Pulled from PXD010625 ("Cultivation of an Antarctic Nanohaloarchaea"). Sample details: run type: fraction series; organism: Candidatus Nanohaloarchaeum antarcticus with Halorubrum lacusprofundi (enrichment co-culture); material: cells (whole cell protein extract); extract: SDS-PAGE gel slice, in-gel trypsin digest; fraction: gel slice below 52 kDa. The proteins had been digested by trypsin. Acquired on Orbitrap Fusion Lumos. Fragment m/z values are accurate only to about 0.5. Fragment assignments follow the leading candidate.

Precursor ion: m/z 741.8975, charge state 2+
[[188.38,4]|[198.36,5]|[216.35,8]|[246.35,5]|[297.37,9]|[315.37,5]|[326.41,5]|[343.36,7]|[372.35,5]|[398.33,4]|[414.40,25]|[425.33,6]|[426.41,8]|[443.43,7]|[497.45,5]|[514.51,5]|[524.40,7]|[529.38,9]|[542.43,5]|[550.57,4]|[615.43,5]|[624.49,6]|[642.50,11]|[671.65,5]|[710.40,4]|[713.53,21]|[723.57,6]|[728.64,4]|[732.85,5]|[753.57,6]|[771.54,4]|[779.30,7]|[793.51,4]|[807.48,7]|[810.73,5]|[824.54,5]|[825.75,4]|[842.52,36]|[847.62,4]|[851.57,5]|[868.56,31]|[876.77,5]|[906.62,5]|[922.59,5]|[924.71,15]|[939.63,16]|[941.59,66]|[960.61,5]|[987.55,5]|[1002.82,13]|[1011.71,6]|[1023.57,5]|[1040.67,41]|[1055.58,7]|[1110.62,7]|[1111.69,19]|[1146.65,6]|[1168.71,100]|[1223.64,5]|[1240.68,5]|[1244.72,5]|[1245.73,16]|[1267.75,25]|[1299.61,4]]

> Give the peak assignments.
- y12, 1168.71
- y9, 941.59
- y10, 1040.67
- y8, 842.52
- y13, 1267.75
- y4, 414.40
- y7, 713.53
- y11, 1111.69
- y6, 642.50
- b3-H2O, 297.37
- y5, 529.38
- b2, 216.35
- b5-NH3, 426.41
- b5, 443.43
- b6-H2O, 524.40
- y3, 343.36
- b5-H2O, 425.33
- b8-NH3, 753.57
- b4, 372.35
- y2, 246.35
- b6, 542.43
- y10-NH3, 1023.57
- b3, 315.37

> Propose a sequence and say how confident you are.
NTVGAVVEALDAPAR (confident, 99%)